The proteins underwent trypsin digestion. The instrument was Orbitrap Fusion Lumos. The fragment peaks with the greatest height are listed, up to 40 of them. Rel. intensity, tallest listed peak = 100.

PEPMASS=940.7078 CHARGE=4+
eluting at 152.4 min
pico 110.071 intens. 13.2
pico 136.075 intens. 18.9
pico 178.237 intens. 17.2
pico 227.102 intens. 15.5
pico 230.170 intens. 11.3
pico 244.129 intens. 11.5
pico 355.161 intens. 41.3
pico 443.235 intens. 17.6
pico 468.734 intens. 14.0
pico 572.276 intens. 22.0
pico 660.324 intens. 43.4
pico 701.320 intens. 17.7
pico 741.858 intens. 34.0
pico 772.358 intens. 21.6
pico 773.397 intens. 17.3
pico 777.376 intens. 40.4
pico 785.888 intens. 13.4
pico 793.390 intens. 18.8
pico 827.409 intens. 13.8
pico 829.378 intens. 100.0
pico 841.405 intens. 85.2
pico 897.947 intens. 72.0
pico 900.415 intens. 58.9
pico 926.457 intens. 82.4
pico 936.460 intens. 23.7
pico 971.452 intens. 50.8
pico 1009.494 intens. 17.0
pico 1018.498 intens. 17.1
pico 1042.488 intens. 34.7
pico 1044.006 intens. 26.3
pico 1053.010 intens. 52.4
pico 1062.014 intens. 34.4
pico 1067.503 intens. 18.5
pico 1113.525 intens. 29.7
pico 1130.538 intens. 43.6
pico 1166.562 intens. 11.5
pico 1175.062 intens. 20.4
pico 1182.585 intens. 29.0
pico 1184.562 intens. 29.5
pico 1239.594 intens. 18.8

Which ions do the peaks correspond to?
[(110.07, "imm H"), (136.08, "imm Y"), (227.10, "int. PE"), (230.17, "tag ion"), (355.16, "int. PEQ"), (443.24, "y5"), (572.28, "y6"), (660.32, "b9++"), (701.32, "y7"), (741.86, "b10++"), (772.36, "y8"), (777.38, "b11++"), (793.39, "b5"), (829.38, "y9"), (841.41, "b12++"), (897.95, "b13++"), (900.42, "y10"), (926.46, "b14++"), (971.45, "y11"), (1009.49, "b16-H2O++"), (1018.50, "b16++"), (1042.49, "y12"), (1053.01, "b17-H2O++"), (1062.01, "b17++"), (1113.53, "y13"), (1166.56, "y14-H2O"), (1175.06, "b19++"), (1182.59, "b8"), (1184.56, "y14")]

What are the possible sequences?
[TMT6plex]-DYLGDFIEHYAQLGPSSPEQVAAAAAGAEEGGGPR 99%

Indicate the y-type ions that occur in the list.
y5, y6, y7, y8, y9, y10, y11, y12, y13 and y14.